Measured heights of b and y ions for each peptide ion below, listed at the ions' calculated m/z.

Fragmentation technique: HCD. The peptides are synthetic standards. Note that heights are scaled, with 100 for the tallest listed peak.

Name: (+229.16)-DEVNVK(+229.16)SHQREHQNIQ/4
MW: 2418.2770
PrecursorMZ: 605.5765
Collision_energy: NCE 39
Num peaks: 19
147.08 44 y1
260.16 9 y2
345.20 16 b1
474.24 21 b2
499.28 6 b9³⁺
551.31 9 b10³⁺
572.34 19 b6²⁺
573.31 7 b3
594.33 27 b11³⁺
615.86 14 b7²⁺
640.01 84 b12³⁺
682.70 33 b13³⁺
684.39 8 b8²⁺
687.35 15 b4
720.72 100 b14³⁺
748.42 5 b9²⁺
758.41 4 b15³⁺
786.42 4 b5
890.99 5 b11²⁺

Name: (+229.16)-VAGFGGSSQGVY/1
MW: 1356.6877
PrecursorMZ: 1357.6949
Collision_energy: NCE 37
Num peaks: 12
182.08 3 y1
329.24 100 b1
400.28 69 b2
457.30 83 b3
604.37 44 b4
661.39 33 b5
718.41 29 b6
805.44 26 b7
892.47 15 b8
1020.53 19 b9
1077.55 20 b10
1176.62 4 b11

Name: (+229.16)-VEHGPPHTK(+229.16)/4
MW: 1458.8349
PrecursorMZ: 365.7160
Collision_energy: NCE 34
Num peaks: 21
298.17 41 b3²⁺
307.69 10 y3²⁺
326.68 49 b4²⁺
328.51 5 b7³⁺
329.24 29 b1
334.86 3 y7³⁺
356.22 11 y4²⁺
362.20 7 b8³⁺
375.21 51 b5²⁺
376.28 42 y1
377.88 2 y8³⁺
404.75 16 y5²⁺
423.74 6 b6²⁺
433.26 11 y6²⁺
458.28 100 b2
477.32 63 y2
492.27 3 b7²⁺
595.34 6 b3
614.38 14 y3
652.36 23 b4
711.44 19 y4

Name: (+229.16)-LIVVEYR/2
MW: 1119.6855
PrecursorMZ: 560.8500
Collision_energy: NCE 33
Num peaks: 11
175.12 22 y1
338.18 100 y2
343.25 38 b1
456.34 17 b2
555.41 24 b3
566.29 4 y4
654.48 24 b4
665.36 7 y5
778.45 14 y6
783.52 64 b5
946.58 5 b6

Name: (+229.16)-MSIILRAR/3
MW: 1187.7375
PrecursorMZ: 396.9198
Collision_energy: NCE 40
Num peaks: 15
175.12 100 y1
246.16 23 y2
258.17 3 y4²⁺
314.72 2 y5²⁺
361.21 36 b1
371.26 5 y6²⁺
402.26 4 y3
414.77 11 y7²⁺
448.24 100 b2
515.34 12 y4
561.33 27 b3
628.43 8 y5
674.41 8 b4
787.49 3 b5
828.54 7 y7

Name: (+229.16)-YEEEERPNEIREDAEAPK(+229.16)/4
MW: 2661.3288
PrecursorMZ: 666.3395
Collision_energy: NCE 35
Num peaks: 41
237.17 33 y2²⁺
272.69 2 y3²⁺
376.28 29 y1
393.23 9 b1
473.33 99 y2
522.28 20 b2
533.26 27 b6²⁺
544.37 31 y3
558.95 7 b11³⁺
572.81 2 y8²⁺
585.32 14 y13³⁺
601.96 5 b12³⁺
628.33 57 y14³⁺
629.35 51 y9²⁺
638.80 6 b8²⁺
640.30 100 b13³⁺
651.32 29 b3
663.98 4 b14³⁺
671.35 13 y15³⁺
673.41 10 y4
693.87 3 y10²⁺
703.33 41 b9²⁺
707.00 23 b15³⁺
714.36 11 y16³⁺
730.68 6 b16³⁺
744.45 47 y5
750.90 6 y11²⁺
757.37 6 y17³⁺
759.87 12 b10²⁺
763.03 2 b17³⁺
780.36 49 b4
799.42 55 y12²⁺
859.47 5 y6
902.44 2 b12²⁺
909.40 14 b5
959.95 4 b13²⁺
988.51 4 y7
995.47 1 b14²⁺
1059.99 3 b15²⁺
1065.51 3 b6
1095.51 2 b16²⁺

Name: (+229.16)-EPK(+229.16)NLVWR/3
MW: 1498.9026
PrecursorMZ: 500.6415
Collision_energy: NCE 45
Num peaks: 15
175.12 95 y1
359.21 70 b1
361.20 19 y2
407.27 34 b3²⁺
456.27 6 b2
460.27 12 y3
464.29 100 b4²⁺
520.83 29 b5²⁺
522.83 2 y6²⁺
570.36 12 b6²⁺
571.36 30 y7²⁺
573.35 9 y4
687.39 13 y5
927.57 4 b4
1141.70 3 y7

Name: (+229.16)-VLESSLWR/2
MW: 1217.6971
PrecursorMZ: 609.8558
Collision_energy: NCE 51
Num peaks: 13
175.12 100 y1
329.24 84 b1
361.20 16 y2
389.20 2 y6²⁺
442.32 49 b2
474.28 3 y3
561.31 5 y4
571.37 68 b3
648.35 13 y5
658.40 48 b4
745.43 15 b5
777.39 3 y6
890.47 6 y7

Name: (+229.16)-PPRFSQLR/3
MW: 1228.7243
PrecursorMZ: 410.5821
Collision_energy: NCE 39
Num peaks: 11
175.12 100 y1
288.20 16 y2
290.69 14 b3²⁺
327.22 9 b1
364.23 3 b4²⁺
407.74 9 b5²⁺
416.26 23 y3
452.26 11 y7²⁺
471.77 13 b6²⁺
503.29 28 y4
650.36 23 y5

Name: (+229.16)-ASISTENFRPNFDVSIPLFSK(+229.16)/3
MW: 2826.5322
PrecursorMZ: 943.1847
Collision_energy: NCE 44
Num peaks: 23
301.21 75 b1
376.28 57 y1
388.24 100 b2
463.31 59 y2
501.32 47 b3
560.35 5 y8²⁺
588.36 40 b4
610.38 46 y3
618.33 7 b9²⁺
689.40 27 b5
723.46 17 y4
723.88 3 b11²⁺
797.41 2 b12²⁺
818.45 41 b6
820.51 76 y5
854.93 48 b13²⁺
932.49 40 b7
947.98 11 b15²⁺
1004.52 3 b16²⁺
1079.56 19 b8
1119.70 3 y8
1235.66 5 b9
1708.85 10 b13